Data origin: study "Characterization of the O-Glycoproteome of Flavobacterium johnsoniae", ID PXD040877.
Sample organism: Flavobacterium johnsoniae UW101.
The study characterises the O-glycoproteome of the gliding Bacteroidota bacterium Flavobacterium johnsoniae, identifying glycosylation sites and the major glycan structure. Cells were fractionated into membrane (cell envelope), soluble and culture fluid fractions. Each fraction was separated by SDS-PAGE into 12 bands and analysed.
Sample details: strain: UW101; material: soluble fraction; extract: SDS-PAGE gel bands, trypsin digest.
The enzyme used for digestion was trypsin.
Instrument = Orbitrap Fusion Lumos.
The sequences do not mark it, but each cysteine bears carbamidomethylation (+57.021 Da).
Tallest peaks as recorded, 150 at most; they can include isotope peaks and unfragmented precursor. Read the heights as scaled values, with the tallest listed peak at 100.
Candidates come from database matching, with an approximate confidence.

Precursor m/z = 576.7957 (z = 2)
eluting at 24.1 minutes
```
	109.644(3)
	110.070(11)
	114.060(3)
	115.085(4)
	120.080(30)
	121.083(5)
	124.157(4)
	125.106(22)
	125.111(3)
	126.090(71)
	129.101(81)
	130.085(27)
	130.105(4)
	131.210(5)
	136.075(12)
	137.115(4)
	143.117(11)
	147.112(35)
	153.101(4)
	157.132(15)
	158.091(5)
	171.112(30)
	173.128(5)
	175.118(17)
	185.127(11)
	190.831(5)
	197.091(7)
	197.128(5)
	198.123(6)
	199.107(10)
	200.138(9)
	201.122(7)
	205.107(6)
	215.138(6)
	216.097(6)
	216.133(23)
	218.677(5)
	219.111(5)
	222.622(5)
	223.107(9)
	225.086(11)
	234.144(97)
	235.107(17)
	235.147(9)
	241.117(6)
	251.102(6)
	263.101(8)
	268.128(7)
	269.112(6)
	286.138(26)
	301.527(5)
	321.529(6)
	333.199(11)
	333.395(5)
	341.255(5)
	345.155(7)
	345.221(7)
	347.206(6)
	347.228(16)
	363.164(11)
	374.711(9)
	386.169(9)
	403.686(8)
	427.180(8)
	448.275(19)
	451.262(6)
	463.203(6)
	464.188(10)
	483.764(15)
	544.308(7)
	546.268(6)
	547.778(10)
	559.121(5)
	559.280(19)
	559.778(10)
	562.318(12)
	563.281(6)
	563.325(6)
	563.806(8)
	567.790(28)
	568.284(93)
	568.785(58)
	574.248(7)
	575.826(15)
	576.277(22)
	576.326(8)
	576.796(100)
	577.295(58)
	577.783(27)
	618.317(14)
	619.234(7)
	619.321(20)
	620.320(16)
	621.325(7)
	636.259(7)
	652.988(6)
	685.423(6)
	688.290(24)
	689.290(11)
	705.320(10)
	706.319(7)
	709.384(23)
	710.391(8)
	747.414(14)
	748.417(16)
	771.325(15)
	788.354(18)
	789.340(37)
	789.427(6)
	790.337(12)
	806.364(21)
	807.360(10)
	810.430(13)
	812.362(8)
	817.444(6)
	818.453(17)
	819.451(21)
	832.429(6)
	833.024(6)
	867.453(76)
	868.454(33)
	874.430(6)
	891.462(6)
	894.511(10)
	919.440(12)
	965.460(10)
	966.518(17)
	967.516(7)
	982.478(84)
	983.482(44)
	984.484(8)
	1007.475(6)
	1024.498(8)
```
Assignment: [+42.0106]-KDGTFNTLSK
ID confidence: high
Alternative assignments: nothing close
Formula: C50H81N13O18 | Calculated monoisotopic mass: 1151.5823 Da | Intensity explained: 62% | Organism: Flavobacterium johnsoniae | Order taken from the database: none
Ions assigned: 120.08 is immonium F, 121.08 is immonium F isotope, 129.10 is y1-H2O, 130.09 is y1-NH3, 130.11 is y1-H2O isotope, 143.12 is a1, 147.11 is y1, 171.11 is b1, 173.13 is int(LS-CO), 197.13 is int(TL-H2O), 201.12 is int(LS), 215.14 is int(TL), 216.10 is int(NT), 216.13 is y2-H2O, 234.14 is y2, 235.15 is y2 isotope, 268.13 is b2-H2O, 269.11 is b2-NH3, 286.14 is b2, 345.16 is int(TFN-H2O), 347.23 is y3, 363.16 is int(TFN), 403.69 is b7^2, 427.18 is b4-NH3, 448.28 is y4, 544.31 is y5-H2O, 562.32 is y5, 563.33 is y5 isotope, 567.79 is p-H2O^2, 568.28 is p-NH3^2, 568.79 is p-NH3^2 isotope, 574.25 is b5-NH3, 576.80 is p^2, 577.30 is p^2 isotope, 688.29 is b6-NH3, 689.29 is b6-NH3 isotope, 705.32 is b6, 706.32 is b6 isotope, 709.38 is y6, 710.39 is y6 isotope, 788.35 is b7-H2O, 789.34 is b7-NH3, 790.34 is b7-NH3 isotope, 806.36 is b7, 807.36 is b7 isotope, 810.43 is y7, 867.45 is y8, 868.45 is y8 isotope, 919.44 is b8, 965.46 is y9-NH3, 982.48 is y9, 983.48 is y9 isotope, 984.48 is y9 2nd isotope